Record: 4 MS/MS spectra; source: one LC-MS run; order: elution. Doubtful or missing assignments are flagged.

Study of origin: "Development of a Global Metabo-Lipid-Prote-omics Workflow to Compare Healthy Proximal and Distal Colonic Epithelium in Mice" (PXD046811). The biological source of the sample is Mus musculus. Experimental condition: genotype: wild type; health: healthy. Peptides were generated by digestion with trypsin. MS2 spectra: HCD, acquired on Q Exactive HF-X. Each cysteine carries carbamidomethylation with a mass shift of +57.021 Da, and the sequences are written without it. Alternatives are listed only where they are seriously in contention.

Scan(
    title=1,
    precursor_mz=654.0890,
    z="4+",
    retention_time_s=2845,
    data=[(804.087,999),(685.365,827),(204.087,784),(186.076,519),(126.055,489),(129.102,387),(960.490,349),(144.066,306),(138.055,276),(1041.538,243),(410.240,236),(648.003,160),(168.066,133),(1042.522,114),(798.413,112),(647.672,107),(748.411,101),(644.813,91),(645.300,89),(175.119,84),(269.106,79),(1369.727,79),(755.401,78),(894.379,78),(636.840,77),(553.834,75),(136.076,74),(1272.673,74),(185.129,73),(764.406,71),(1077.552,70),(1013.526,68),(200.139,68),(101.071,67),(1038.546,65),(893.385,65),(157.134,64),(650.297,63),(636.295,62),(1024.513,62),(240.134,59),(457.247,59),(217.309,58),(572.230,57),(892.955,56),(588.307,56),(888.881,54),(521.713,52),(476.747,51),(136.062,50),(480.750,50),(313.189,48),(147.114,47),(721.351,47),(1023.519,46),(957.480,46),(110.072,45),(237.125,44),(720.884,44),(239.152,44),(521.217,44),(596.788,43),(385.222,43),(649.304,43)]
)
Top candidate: KQQLQEQSAPPSKPDGQLQFR, carrying O-linked sugar of composition HexNAc1 (+203.079 Da) at an undetermined site [fairly high, 90%]
Observed mass: 2612.327 Da
Labelled peaks: 101.071 [imm Q], 138.055 [oxonium HexNAc fragment], 144.066 [oxonium HexNAc fragment], 168.066 [oxonium HexNAc-2H2O], 175.119 [y1], 186.076 [oxonium HexNAc-H2O], 204.087 [oxonium HexNAc], 239.152 [b2-H2O], 240.134 [b2-NH3], 313.189 [int(PSK)], 385.222 [b3], 410.240 [int(PPSK)], 457.247 [y12^3], 476.747 [b8-H2O^2], 480.750 [y8^2], 588.307 [y10^2], 636.840 [y11^2], 685.365 [y12^2], 720.884 [y13^2], 748.411 [y6], 755.401 [b6], 764.406 [y14^2], 804.087 [Y0^3], 892.955 [y16^2], 960.490 [y8], 1013.526 [y18^2], 1023.519 [b9-H2O], 1024.513 [b9-NH3], 1041.538 [b9], 1077.552 [y19^2], 1272.673 [y11], 1369.727 [y12]

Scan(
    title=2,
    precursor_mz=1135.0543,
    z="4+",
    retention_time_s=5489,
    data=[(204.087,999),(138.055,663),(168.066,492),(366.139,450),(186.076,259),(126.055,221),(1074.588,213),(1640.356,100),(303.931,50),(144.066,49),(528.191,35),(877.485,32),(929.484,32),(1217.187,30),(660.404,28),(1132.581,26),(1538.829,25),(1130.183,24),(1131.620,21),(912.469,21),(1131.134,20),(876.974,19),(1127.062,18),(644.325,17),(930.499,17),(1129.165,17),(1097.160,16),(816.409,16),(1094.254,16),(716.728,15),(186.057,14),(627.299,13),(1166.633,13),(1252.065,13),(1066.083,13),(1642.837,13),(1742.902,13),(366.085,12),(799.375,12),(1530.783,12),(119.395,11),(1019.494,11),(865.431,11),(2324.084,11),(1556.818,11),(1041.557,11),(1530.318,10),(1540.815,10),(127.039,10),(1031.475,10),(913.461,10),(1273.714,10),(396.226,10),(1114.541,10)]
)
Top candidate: ISDTN[+1460.5288]ITAIPQGLPTSLTEVHLDGNKITK [fairly high, 90%]
Error: +3.1 ppm | Observed mass: 4536.188 Da
Labelled peaks: 138.055 [oxonium HexNAc fragment], 144.066 [oxonium HexNAc fragment], 168.066 [oxonium HexNAc-2H2O], 186.076 [oxonium HexNAc-H2O], 204.087 [oxonium HexNAc], 366.139 [oxonium HexHexNAc], 396.226 [int(IPQG)], 528.191 [oxonium Hex2HexNAc], 627.299 [b6-NH3], 644.325 [b6], 660.404 [y6], 716.728 [y20^3], 799.375 [b8-NH3], 816.409 [b8], 876.974 [y16^2], 912.469 [b9-NH3], 929.484 [b9], 1066.083 [y20-NH3^2], 1074.588 [y20^2], 1131.134 [y21^2], 1166.633 [y22^2], 1217.187 [y23^2], 1273.714 [y24^2], 1538.829 [Y0^2], 1640.356 [Y1^2]

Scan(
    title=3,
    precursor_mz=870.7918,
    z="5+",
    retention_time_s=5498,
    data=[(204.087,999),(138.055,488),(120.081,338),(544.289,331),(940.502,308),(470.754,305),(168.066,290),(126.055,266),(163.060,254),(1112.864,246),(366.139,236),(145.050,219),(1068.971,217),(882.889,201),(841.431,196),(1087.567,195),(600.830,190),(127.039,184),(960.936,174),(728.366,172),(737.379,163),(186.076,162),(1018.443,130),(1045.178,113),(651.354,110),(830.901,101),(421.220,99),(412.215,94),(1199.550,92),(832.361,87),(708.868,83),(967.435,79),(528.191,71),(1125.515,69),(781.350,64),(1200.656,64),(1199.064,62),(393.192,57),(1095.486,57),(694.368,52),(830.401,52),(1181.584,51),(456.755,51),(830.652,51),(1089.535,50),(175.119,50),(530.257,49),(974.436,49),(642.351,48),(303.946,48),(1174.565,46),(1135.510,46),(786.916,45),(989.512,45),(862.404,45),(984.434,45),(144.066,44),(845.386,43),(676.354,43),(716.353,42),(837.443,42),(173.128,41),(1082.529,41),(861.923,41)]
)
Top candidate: RHAELSFVFLTDGVTGN[+1216.4229]DSLEESVHSMR [fairly high, 90%]
Error: +1.4 ppm | Observed mass: 4348.923 Da
Labelled peaks: 120.081 [imm F], 138.055 [oxonium HexNAc fragment], 144.066 [oxonium HexNAc fragment], 168.066 [oxonium HexNAc-2H2O], 175.119 [y1], 186.076 [oxonium HexNAc-H2O], 204.087 [oxonium HexNAc], 366.139 [oxonium HexHexNAc], 393.192 [y3], 412.215 [b7-H2O^2], 421.220 [b7^2], 470.754 [b8^2], 528.191 [oxonium Hex2HexNAc], 530.257 [y4], 544.289 [b9^2], 600.830 [b10^2], 642.351 [b11-H2O^2], 651.354 [b11^2], 676.354 [b6-H2O], 694.368 [b6], 708.868 [b12^2], 716.353 [y6], 728.366 [b13-H2O^2], 737.379 [b13^2], 781.350 [y14^2], 786.916 [b14^2], 837.443 [b15^2], 841.431 [b7], 845.386 [y7], 940.502 [b8], 967.435 [y18^2], 974.436 [y8], 1045.178 [Y0^3], 1087.567 [b9], 1112.864 [Y1^3], 1174.565 [y10], 1200.656 [b10]

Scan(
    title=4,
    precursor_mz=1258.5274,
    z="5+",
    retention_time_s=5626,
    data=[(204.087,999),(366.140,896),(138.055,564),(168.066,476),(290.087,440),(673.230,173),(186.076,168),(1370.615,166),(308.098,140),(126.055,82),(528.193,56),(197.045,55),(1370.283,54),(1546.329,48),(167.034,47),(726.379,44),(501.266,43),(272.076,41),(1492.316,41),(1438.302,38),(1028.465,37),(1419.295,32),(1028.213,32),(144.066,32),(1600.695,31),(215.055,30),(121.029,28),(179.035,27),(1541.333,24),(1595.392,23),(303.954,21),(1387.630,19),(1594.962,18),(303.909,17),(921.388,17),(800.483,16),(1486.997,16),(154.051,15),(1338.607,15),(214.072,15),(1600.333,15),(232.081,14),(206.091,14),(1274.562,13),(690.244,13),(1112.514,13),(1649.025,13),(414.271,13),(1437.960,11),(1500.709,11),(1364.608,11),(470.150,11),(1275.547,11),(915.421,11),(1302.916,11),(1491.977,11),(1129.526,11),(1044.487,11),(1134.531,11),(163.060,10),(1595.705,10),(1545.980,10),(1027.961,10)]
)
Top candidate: not identified
Observed mass: 6287.601 Da